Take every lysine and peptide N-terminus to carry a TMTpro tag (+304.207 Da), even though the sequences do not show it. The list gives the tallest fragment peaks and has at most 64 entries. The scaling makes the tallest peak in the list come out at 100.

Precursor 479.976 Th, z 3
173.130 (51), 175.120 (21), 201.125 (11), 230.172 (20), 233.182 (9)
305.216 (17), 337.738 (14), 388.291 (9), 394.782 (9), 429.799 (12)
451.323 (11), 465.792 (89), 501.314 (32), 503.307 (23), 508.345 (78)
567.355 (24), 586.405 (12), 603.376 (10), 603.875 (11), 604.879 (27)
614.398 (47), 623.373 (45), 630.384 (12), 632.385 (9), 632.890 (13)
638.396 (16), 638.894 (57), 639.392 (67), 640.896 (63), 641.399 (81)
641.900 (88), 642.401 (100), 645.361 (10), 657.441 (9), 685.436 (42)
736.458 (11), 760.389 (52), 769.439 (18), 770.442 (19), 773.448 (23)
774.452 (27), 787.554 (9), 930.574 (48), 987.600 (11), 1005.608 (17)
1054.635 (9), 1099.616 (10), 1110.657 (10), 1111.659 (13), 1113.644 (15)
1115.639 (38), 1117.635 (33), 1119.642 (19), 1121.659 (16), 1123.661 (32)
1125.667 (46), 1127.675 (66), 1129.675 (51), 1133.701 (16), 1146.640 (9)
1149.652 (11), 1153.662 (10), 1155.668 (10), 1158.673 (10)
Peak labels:
451.323 → y(1) +K
508.345 → y(2) +G
623.373 → y(3) +D
736.458 → y(4) +L
930.574 → b(6)
465.792 → b(6)++
987.600 → b(7) +G
501.314 → b(2)-NH3
614.398 → b(3)-NH3
685.436 → b(4)-NH3
305.216 → tag ion
Putative IDs:
1. RGIALDGK | 50%
2. RGLALDGK | 50%

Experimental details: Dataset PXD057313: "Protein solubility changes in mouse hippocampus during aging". The biological material was derived from Mus musculus. Recorded for this sample: run type: fraction series; material: hippocampus; fraction: 9. The peptides result from digestion with trypsin. Data were collected with HCD fragmentation on Orbitrap Exploris 480.